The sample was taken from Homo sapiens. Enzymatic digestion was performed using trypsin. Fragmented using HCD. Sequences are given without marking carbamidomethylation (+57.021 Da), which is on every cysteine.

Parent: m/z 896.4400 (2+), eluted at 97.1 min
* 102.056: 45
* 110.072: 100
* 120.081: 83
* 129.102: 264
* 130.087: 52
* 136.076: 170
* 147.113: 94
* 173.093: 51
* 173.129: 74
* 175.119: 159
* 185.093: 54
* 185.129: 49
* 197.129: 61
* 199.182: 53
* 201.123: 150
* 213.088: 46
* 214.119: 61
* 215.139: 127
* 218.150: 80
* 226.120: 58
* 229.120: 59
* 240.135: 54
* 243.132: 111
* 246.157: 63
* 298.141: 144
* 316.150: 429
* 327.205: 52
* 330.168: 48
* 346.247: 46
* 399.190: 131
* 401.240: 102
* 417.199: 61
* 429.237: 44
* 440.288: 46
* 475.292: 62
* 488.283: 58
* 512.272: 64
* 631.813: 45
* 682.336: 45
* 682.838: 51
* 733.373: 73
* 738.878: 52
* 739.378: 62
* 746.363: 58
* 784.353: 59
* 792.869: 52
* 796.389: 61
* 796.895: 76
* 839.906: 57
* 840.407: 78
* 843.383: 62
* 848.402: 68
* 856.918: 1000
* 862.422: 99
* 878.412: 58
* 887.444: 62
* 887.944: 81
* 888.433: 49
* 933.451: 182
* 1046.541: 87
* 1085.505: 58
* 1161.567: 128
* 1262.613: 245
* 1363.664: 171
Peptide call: ISDLTTN(+0.98)LAEEEEKAK (very strong)
PTMs: deamidation on N7; Elemental formula: C75H126N18O32; Share of listed intensity explained: 58%; Cleavages seen: 14 of 15; From protein: Myosin-11 (MYH11, P35749); Residues the ladder does not order: none
Peak identities:
* 102.056: 45 imm. E
* 110.072: 100 ?
* 120.081: 83 ?
* 129.102: 264 y1-H2O
* 130.087: 52 y1-NH3
* 136.076: 170 ?
* 147.113: 94 y1
* 173.093: 51 ?
* 173.129: 74 a2
* 175.119: 159 ?
* 185.093: 54 ?
* 185.129: 49 LA internal
* 197.129: 61 LT-H2O internal
* 199.182: 53 ?
* 201.123: 150 b2
* 213.088: 46 ?
* 214.119: 61 ?
* 215.139: 127 LT internal
* 218.150: 80 y2
* 226.120: 58 ?
* 229.120: 59 DL internal
* 240.135: 54 ?
* 243.132: 111 ?
* 246.157: 63 ?
* 298.141: 144 b3-H2O
* 316.150: 429 b3
* 327.205: 52 ?
* 330.168: 48 DLT internal
* 346.247: 46 y3
* 399.190: 131 ?
* 401.240: 102 a4
* 417.199: 61 SDLT internal
* 429.237: 44 b4
* 440.288: 46 ?
* 475.292: 62 y4
* 488.283: 58 ?
* 512.272: 64 b5-H2O
* 631.813: 45 y11 2+
* 682.336: 45 y12 2+
* 682.838: 51 y12 2+ 13C
* 733.373: 73 y6
* 738.878: 52 y13 2+
* 739.378: 62 y13 2+ 13C
* 746.363: 58 b7
* 784.353: 59 ?
* 792.869: 52 ?
* 796.389: 61 y14 2+
* 796.895: 76 y14 2+ 13C
* 839.906: 57 y15 2+
* 840.407: 78 y15 2+ 13C
* 843.383: 62 ?
* 848.402: 68 ?
* 856.918: 1000 ?
* 862.422: 99 y7
* 878.412: 58 ?
* 887.444: 62 precursor-H2O 2+
* 887.944: 81 precursor-NH3 2+
* 888.433: 49 ?
* 933.451: 182 y8
* 1046.541: 87 y9
* 1085.505: 58 ?
* 1161.567: 128 y10
* 1262.613: 245 y11
* 1363.664: 171 y12